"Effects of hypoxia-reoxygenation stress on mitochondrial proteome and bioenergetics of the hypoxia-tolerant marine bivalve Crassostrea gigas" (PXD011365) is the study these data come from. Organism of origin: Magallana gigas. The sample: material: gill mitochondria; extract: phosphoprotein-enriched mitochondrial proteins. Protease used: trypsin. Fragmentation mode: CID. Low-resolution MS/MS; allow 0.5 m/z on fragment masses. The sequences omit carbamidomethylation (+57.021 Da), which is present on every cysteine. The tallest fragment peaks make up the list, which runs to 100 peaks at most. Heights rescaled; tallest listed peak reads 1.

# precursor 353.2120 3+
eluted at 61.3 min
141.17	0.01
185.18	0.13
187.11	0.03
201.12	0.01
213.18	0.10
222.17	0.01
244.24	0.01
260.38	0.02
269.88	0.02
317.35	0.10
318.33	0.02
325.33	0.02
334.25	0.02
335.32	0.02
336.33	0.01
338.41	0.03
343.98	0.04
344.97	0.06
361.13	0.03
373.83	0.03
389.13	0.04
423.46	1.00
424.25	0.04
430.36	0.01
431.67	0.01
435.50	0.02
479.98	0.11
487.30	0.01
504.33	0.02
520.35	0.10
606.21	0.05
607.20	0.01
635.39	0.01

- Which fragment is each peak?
  269.88 (y4++); 338.41 (y5++); 423.46 (y7++); 479.98 (y8++); 213.18 (b2); 520.35 (b5); 185.18 (a2)

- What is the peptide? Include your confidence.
  VIVAHPFFK
Confidence: 0.98